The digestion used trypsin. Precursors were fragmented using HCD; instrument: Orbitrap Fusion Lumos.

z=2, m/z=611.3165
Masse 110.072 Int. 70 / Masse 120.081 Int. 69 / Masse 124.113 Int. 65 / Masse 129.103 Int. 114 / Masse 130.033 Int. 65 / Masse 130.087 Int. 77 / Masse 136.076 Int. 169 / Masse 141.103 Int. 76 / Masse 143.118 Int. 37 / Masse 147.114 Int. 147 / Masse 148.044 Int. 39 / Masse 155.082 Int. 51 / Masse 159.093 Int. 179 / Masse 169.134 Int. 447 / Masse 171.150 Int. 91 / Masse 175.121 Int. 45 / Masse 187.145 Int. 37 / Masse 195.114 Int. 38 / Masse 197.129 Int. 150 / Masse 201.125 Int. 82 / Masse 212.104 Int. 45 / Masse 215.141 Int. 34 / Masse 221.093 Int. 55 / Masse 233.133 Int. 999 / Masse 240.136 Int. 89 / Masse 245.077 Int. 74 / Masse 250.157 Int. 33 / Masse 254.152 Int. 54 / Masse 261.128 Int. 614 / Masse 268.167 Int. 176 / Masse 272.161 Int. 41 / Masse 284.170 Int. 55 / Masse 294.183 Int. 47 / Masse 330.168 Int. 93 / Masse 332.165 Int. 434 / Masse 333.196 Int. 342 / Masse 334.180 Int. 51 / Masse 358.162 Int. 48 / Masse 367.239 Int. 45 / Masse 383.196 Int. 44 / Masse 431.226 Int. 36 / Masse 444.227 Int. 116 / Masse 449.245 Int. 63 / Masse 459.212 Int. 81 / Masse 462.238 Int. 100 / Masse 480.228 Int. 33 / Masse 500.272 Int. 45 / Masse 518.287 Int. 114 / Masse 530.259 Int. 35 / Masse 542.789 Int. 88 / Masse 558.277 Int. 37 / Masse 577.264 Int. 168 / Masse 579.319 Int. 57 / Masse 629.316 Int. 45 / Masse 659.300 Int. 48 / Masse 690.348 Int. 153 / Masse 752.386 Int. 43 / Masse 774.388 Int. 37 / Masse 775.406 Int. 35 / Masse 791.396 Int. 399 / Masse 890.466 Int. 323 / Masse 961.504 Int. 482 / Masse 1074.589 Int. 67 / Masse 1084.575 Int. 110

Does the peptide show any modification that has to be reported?
Yes, oxidation on M1.

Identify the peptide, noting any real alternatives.
M(+15.99)LAVTLDEWK
ID confidence: confident

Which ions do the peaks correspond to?
233.133 a2; 261.128 b2; 961.504 y8; 332.165 b3; 791.396 y6; 333.196 y2; 890.466 y7; 159.093 W immonium; 268.167 b3-CH4SO; 577.264 y4; 690.348 y5; 197.129 b2-CH4SO; 147.114 y1; 444.227 y3-H2O; 129.103 y1-H2O; 462.238 y3; 330.168 int TLD; 201.125 int VT; 459.212 int TLDE; 130.087 y1-NH3; 245.077 int DE; 1074.589 y9; 579.319 prec-CH4SO²⁺; 254.152 int AVT-H2O; 358.162 int LDE; 367.239 b4-CH4SO; 272.161 int AVT; 187.145 int TL-CO; 215.141 int TL

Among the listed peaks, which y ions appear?
y1, y2, y3, y4, y5, y6, y7, y8 and y9.

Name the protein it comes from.
Triacylglycerol hydrolase DDHD2 (DDHD2, O94830), residues 141 to 150.

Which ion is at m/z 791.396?
m/z 791.396 corresponds to y6, i.e. the last 6 residues (TLDEWK), charge 1+.